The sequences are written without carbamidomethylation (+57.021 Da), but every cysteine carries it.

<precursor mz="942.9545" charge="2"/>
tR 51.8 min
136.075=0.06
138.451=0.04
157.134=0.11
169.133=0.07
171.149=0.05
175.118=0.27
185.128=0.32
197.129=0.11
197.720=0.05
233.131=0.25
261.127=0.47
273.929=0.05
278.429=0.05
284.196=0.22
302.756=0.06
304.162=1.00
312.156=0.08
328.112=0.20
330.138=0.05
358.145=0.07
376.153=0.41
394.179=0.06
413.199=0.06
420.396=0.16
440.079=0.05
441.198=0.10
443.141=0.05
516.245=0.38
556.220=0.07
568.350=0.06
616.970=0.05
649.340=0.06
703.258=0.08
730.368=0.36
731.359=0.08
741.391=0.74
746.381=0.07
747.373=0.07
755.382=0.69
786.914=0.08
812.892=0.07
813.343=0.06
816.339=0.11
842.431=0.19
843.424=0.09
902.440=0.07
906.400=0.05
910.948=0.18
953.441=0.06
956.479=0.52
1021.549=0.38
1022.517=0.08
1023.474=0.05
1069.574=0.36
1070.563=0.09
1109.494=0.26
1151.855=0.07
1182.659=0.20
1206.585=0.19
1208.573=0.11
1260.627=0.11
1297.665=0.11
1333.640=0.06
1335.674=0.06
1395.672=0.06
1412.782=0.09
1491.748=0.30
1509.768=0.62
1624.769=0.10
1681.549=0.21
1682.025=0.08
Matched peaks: 175.118 [y1 +R], 304.162 [y2 +E], 516.245 [y4 +PD], 741.391 [y6 +PK], 842.431 [y7 +T], 956.479 [y8 +N], 1069.574 [y9 +I], 1182.659 [y10 +L], 1297.665 [y11 +D], 649.340 [y11^2], 1509.768 [y13 +PD], 755.382 [y13^2], 1624.769 [y14 +D], 812.892 [y14^2], 261.127 [b2 +M[+15.9949]L], 376.153 [b3 +D], 703.258 [b6 +PDD], 816.339 [b7 +L], 1395.672 [y12-NH3], 1491.748 [y13-H2O], 746.381 [y13-H2O^2], 197.129 [b2-CH4SO], 312.156 [b3-CH4SO], 358.145 [b3-H2O], 233.131 [a2], 910.948 [precursor-CH4SO^2], 328.112 [int(DPD)], 441.198 [int(LDPD)], 443.141 [int(DPDD)]
Candidate: M[+15.9949]LDPDDLINTPKPDER, 0.99
Mods: oxidation on M1; Protein match: Alpha-actinin, sarcomeric (Actn, P18091); Location: 224-239; Species: Drosophila melanogaster; Measured neutral mass: 1883.894 Da; Order not fixed by the main ion series: M1-L2, P4-D5, P11-K12, P13-D14

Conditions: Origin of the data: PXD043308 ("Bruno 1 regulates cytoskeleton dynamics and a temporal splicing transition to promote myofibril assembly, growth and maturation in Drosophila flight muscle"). Organism(s): Drosophila melanogaster. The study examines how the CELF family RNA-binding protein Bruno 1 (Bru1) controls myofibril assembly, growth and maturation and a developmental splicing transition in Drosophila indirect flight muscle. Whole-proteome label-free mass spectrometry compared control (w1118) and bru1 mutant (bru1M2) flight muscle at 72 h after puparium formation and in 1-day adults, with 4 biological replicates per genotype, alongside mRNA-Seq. Conditions of this sample: material: flight muscle. Peptides were generated by digestion with trypsin. Acquisition details: instrument Q Exactive HF, fragmentation HCD.